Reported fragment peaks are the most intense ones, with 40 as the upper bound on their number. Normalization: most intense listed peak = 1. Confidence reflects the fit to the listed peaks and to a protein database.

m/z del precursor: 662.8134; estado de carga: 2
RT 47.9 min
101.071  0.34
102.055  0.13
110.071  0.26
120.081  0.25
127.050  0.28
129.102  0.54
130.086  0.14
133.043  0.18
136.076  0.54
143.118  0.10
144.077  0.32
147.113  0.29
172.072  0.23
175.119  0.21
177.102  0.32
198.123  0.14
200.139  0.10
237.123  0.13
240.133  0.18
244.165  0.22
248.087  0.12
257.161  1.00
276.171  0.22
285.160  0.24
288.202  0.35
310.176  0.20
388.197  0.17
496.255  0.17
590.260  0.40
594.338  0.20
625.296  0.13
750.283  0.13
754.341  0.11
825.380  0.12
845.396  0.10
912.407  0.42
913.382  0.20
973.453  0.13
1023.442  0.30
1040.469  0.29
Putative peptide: [Carbamidomethyl]-NLQSAEEWYK 0.90
PTMs: carbamidomethylation on the N-terminus
Molecular formula: C59H85N15O20
Theoretical neutral mass: 1323.6095 Da
Error: +2.0 ppm
Backbone bonds with an ion: 9 of 9
Protein match: Alpha-internexin (INA, Q16352)
Location: 279-288
Protein's organism: Homo sapiens
Peak identities:
  101.071 imm Q
  102.055 imm E
  129.102 y1-H2O
  130.086 y1-NH3
  136.076 imm Y
  144.077 a1
  147.113 y1
  172.072 b1
  257.161 a2
  310.176 y2
  496.255 y3
  625.296 y4
  754.341 y5
  825.380 y6
  912.407 y7
  1023.442 y8-NH3
  1040.469 y8

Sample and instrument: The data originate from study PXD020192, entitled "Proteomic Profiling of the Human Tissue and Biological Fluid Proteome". Species of origin: Homo sapiens. The peptides come from proteins digested with trypsin. Instrument used: Q Exactive HF. Fragmentation used: HCD.